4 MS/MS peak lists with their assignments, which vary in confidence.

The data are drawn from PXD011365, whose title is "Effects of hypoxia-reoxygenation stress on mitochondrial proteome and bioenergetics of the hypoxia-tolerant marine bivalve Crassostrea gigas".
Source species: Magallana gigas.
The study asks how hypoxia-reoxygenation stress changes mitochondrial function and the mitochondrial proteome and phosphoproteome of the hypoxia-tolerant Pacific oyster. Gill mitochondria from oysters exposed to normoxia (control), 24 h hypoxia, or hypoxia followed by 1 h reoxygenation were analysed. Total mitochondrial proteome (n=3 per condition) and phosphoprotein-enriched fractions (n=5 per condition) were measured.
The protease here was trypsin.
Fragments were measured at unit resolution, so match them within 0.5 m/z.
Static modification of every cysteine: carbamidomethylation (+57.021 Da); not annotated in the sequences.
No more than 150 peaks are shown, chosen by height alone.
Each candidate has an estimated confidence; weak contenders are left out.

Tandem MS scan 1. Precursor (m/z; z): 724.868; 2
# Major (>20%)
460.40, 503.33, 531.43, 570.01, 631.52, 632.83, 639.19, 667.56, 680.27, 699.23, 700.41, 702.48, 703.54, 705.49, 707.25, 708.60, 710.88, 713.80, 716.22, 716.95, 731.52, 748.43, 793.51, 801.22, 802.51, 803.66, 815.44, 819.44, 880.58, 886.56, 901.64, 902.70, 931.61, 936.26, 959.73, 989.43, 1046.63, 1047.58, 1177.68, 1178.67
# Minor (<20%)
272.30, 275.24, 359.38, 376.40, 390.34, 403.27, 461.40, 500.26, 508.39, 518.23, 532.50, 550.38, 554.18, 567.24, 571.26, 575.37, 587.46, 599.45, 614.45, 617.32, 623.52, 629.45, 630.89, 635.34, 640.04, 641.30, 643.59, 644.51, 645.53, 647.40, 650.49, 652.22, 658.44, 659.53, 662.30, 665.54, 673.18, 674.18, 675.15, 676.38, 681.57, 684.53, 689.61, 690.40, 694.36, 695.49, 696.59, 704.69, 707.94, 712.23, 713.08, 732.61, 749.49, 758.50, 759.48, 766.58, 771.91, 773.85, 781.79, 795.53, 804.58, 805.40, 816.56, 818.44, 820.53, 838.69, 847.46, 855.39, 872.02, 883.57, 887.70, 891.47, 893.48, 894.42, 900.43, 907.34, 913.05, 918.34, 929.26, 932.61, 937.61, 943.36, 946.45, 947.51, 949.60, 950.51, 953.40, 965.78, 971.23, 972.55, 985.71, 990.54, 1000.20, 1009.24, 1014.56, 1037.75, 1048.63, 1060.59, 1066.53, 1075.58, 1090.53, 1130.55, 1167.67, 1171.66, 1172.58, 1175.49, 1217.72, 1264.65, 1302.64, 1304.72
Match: N(+0.98)GVMDEASIATVLK [probable, 95%]
Molecular formula: C61H105N15O23S
Backbone bonds with an ion: 11 of 13
Matched peaks: y3 = 359.38, y4 = 460.40, y5 = 531.43, y6 = 644.51, y7 = 731.52, y8 = 802.51, y9 = 931.61, y10 = 1046.63, y11 = 1177.68, y12(2+) = 639.19, b4 = 403.27, b5 = 518.23, b10 = 989.43, b11 = 1090.53, b13 = 1302.64, b5-18 = 500.26, b9-18 = 900.43, prec-18(2+) = 716.22, y4 M+1 = 461.40, y5 M+1 = 532.50, y7 M+1 = 732.61, y8 M+1 = 803.66, y9 M+1 = 932.61, b10 M+1 = 990.54, y10 M+1 = 1047.58, y11 M+1 = 1178.67

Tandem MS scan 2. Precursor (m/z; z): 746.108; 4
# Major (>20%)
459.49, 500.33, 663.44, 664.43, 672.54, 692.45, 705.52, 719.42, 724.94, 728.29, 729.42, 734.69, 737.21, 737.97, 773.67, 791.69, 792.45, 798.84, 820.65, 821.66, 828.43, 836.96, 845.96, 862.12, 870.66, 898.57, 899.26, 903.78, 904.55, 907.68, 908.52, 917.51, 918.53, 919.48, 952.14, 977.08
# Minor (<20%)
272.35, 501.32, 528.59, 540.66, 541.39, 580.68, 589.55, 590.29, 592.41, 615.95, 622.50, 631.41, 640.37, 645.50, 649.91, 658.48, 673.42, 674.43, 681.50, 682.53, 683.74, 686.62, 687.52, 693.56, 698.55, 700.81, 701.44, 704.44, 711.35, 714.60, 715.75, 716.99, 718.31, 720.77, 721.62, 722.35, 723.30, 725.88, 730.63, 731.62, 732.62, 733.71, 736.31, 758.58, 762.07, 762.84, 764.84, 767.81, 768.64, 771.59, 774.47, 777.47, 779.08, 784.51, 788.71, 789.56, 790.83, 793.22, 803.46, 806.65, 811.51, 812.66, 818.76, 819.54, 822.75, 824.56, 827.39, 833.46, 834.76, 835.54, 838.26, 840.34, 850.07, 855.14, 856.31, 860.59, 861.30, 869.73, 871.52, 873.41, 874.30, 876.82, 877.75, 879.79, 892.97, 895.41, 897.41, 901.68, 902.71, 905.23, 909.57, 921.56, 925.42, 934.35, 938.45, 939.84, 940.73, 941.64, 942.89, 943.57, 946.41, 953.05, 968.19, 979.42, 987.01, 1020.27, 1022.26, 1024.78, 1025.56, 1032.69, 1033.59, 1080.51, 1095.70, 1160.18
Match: YPNASISWVQEEHKNMGAFQYVEPR selected as M+1 [possible, 50%]; else YPNASISWVQEEHKN(+0.98)MGAFQYVEPR [possible, 45%]
The extra dalton could be deamidation or an isotope peak.
Matched peaks (top candidate): y2 = 272.35, y4 = 500.33, y5 = 663.44, y6 = 791.69, y7 = 938.45, b13(2+) = 771.59, b18(2+) = 1022.26, b19(2+) = 1095.70, b20(3+) = 773.67, y4 M+1 = 501.32, y5 M+1 = 664.43

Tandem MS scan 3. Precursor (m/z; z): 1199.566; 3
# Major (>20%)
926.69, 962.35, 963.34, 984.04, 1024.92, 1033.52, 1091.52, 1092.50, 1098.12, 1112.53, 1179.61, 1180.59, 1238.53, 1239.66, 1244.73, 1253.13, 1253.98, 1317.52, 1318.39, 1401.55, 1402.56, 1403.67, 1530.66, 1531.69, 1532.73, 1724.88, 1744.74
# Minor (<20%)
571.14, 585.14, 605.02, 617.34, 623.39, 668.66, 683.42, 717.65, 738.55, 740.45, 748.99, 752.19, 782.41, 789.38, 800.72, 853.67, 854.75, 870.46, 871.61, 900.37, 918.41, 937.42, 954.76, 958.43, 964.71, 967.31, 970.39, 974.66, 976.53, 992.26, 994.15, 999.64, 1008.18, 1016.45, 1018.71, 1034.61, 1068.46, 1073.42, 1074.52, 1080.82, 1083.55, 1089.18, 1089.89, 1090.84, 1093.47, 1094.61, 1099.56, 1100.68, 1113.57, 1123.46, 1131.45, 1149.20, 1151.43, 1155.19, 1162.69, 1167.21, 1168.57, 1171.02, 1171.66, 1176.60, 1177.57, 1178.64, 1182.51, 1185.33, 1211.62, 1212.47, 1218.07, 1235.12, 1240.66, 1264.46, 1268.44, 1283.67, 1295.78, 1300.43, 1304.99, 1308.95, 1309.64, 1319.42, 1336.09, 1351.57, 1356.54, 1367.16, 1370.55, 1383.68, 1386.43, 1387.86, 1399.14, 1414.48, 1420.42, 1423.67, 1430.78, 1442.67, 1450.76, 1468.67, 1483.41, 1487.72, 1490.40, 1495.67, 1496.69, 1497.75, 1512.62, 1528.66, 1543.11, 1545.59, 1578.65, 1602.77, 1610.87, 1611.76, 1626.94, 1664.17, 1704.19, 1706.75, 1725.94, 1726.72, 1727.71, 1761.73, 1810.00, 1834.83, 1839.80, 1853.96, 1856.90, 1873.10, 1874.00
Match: GGVNDASHFNIVGNLDIQDVEYFEPLEDDFVK selected as M+1 [probable, 85%]; else something else [unlikely, 15%]
Molecular formula: C161H235N39O55
Backbone bonds with an ion: 13 of 31
Matched peaks: y5 = 623.39, y6 = 752.19, y8 = 962.35, y9 = 1091.52, y10 = 1238.53, y11 = 1401.55, y12 = 1530.66, y14 = 1744.74, b11 = 1112.53, b12 = 1211.62, b13 = 1268.44, b15 = 1495.67, b18(2+) = 926.69, b19(2+) = 984.04, b20(2+) = 1033.52, b21(2+) = 1098.12, b22(2+) = 1179.61, b23(2+) = 1253.13, b24(2+) = 1317.52, y9-18 = 1073.42, y11-18 = 1383.68, y12-18 = 1512.62, y14-17 = 1727.71, b18-17 = 1834.83, y8 M+1 = 963.34, y9 M+1 = 1092.50, b11 M+1 = 1113.57, y10 M+1 = 1239.66, y11 M+1 = 1402.56, b15 M+1 = 1496.69, y12 M+1 = 1531.69

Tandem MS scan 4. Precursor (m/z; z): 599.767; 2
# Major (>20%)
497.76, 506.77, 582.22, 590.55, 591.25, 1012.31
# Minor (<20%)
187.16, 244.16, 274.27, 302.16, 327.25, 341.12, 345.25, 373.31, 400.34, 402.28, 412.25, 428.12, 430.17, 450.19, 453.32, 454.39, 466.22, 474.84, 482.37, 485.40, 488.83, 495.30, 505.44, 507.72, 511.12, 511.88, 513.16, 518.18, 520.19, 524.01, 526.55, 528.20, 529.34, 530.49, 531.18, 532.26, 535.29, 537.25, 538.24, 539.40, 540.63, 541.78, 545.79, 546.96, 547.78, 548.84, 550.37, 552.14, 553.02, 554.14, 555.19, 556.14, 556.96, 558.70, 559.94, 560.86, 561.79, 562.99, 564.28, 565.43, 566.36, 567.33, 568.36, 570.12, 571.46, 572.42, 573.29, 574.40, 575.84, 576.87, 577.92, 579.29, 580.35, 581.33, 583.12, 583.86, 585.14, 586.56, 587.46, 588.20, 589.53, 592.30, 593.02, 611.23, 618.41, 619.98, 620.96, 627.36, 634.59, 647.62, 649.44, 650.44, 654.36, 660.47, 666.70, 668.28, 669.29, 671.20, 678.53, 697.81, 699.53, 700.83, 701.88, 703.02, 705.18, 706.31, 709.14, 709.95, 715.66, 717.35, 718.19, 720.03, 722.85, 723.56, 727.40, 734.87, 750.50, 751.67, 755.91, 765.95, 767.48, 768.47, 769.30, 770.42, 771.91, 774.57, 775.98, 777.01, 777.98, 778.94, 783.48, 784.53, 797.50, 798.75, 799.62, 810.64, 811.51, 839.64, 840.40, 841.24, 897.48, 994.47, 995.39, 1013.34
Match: SVN(+0.98)GATGEM(+15.99)TSK [confident, 99%]
Molecular formula: C46H79N13O22S
Backbone bonds with an ion: 5 of 11
Matched peaks: y5 = 611.23, y6 = 668.28, y7 = 769.30, y8 = 840.40, y10 = 1012.31, y10(2+) = 506.77, b2 = 187.16, b5 = 430.17, b6 = 531.18, b7 = 588.20, y10-18(2+) = 497.76, b4-18 = 341.12, b6-18 = 513.16, prec-18(2+) = 590.55, y6 M+1 = 669.29, y7 M+1 = 770.42, y8 M+1 = 841.24, y10 M+1 = 1013.34